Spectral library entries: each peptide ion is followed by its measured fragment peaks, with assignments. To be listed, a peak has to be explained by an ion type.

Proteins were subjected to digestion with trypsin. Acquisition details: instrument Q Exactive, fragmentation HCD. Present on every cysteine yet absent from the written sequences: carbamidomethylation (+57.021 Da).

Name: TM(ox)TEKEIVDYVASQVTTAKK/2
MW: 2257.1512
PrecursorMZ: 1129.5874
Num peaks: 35
129.102 100 y1-H2O
130.086 6 y1-NH3
136.076 26 Imm-Y
147.113 22 y1
185.092 16 b2-CH4SO
200.139 16 int(AK)
249.090 37 b2
275.207 14 y2
332.126 13 b3-H2O
341.180 6 int(TEK-H2O)
350.137 19 b3
359.191 6 int(TEK)
415.180 6 b4-CH4SO
447.290 18 y4
461.171 16 b4-H2O
479.180 15 b4
543.272 6 b5-CH4SO
548.344 30 y5
647.408 12 y6
654.306 7 b11-H2O++
672.315 24 b6-CH4SO
736.315 37 b6
775.464 7 y7
785.398 9 b7-CH4SO
849.396 19 b7
862.491 23 y8
884.465 15 b8-CH4SO
933.533 21 y9
948.461 8 b8
1032.595 25 y10
1063.492 13 b9
1195.654 23 y11
1310.692 36 y12
1409.760 30 y13
1651.903 11 y15
Probability correct: 99%

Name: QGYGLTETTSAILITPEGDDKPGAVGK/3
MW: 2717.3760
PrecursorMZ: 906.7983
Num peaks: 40
129.102 44 y1-H2O
130.087 9 y1-NH3
136.076 64 Imm-Y
147.112 13 y1
171.112 7 int(GL)
186.087 14 b2
187.144 15 int(LT-CO)
199.107 15 int(TP)
199.180 12 int(IL-CO)
204.134 29 y2
215.139 27 int(LT)
226.118 12 int(PGA)
227.102 17 int(PE)
227.175 21 int(IL)
254.149 8 int(GLT-H2O)
272.158 6 int(GLT)
303.202 12 y3
332.122 33 b3-NH3
349.151 18 b3
389.144 42 b4-NH3
399.150 8 int(PEGD)
502.230 19 b5-NH3
514.177 14 int(PEGDD)
528.313 83 y6
585.285 31 y12++
603.278 22 b6-NH3
642.269 31 int(PEGDDK)
656.407 33 y7
771.434 32 y8
943.481 30 y10
1072.506 15 y11
1091.483 18 b11-H2O
1109.501 20 b11
1151.561 12 y12-H2O
1169.577 100 y12
1204.565 16 b12-H2O
1222.575 21 b12
1270.620 41 y13
1383.687 17 y14
1496.777 13 y15
Probability correct: 99%

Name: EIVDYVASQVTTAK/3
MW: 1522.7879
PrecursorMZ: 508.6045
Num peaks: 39
101.071 22 Imm-Q
102.056 12 a1
129.102 57 y1-H2O
130.086 30 y1-NH3
136.076 100 Imm-Y
141.066 6 int(AS-H2O)
143.118 11 int(VA-CO)
147.113 43 y1
159.076 8 int(AS)
171.113 6 int(VA)
185.165 18 int(IV-CO)
187.108 9 int(VD-CO)
200.139 10 y2-H2O
201.123 11 y2-NH3
213.160 8 int(IV)
215.103 24 int(VD)
215.138 56 a2
216.097 18 int(SQ)
218.150 22 y2
225.123 11 b2-H2O
243.134 17 b2
251.102 43 int(DY-CO)
279.097 22 int(DY)
319.198 17 y3
324.191 10 y6++
378.164 21 int(VDY)
420.246 36 y4
439.219 20 b4-H2O
457.229 8 b4
519.314 25 y5
592.293 7 a5
602.277 7 b5-H2O
620.287 7 b5
630.345 11 y6-NH3
647.371 13 y6
734.403 18 y7
787.427 12 y8-H2O
805.438 20 y8
886.501 4 y9-H2O
Probability correct: 99%

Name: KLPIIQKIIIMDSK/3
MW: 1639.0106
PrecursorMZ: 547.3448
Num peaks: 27
101.071 3 Imm-Q
101.108 5 a1
104.053 2 Imm-M
129.102 100 y1-H2O
130.086 9 y1-NH3
147.113 12 y1
216.133 5 y2-H2O
224.175 5 b2-H2O
225.160 2 b2-NH3
234.145 26 y2
242.185 5 b2
324.228 7 int(LPI)
349.174 5 y3
370.245 1 int(IQK)
452.285 3 int(PIIQ)
480.211 9 y4
483.329 3 int(IIQK)
580.383 4 int(PIIQK)
593.296 8 y5
675.449 2 b6-H2O
676.445 2 b6-NH3
693.463 5 b6
706.379 10 y6
819.463 5 y7
947.556 5 y8
1075.614 1 y9
1188.688 3 y10
Probability correct: 99%

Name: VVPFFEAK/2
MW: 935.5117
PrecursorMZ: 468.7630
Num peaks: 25
120.081 44 Imm-F
129.102 35 y1-H2O
130.086 17 y1-NH3
147.112 25 y1
171.149 100 a2
199.143 16 b2
200.138 10 y2-H2O
201.085 1 int(EA)
217.133 64 int(PF-CO)
218.151 46 y2
245.128 55 int(PF)
249.122 6 int(FE-CO)
267.148 17 int(FF-CO)
277.117 20 int(FE)
295.144 16 int(FF)
329.182 18 y3-H2O
347.191 11 y3
348.155 11 int(FEA)
392.195 16 int(PFF)
424.186 12 int(FFE)
494.259 38 y4
521.238 14 int(PFFE)
592.274 5 int(PFFEA)
641.327 35 y5
738.380 29 y6
Probability correct: 99%